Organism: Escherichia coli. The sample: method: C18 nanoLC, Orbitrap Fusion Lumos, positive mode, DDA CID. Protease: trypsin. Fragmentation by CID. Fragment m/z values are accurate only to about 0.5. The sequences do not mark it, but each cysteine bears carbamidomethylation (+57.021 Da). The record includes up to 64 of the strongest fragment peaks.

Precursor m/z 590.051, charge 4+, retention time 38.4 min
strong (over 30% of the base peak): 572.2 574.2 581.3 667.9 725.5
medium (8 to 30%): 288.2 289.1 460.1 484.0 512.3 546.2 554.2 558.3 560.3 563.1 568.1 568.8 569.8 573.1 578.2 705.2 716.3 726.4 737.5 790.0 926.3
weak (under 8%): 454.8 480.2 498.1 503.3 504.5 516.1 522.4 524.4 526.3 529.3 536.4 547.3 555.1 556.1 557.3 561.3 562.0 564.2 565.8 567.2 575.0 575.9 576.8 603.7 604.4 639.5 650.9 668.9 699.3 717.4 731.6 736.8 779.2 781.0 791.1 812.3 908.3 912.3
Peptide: M(ox)PYKGSVEN(deam)GAYKAQGVQLTAK, probability 85% / MP(ox)YKGSVEN(deam)GAYKAQGVQLTAK, probability 5%
Localization is not certain.
Intensity explained: 25%; Backbone bonds with an ion: 9 of 21; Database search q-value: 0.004; Source protein: Outer membrane protein A (ompA, P0A911); Location: 82-103; Protein's organism: Escherichia coli; Observed mass: 2356.175 Da
Labelled peaks for the leading candidate: y14++ 725.5 | y13++ 667.9 | y21+++ 737.5 | y20+++ 705.2 | y15++ 790.0 | y7+ 716.3 | b9++ 512.3 | y5+ 560.3 | y14+++ 484.0 | y12++ 639.5 | b4+ 536.4 | b8+ 908.3 | y5+ M+1 561.3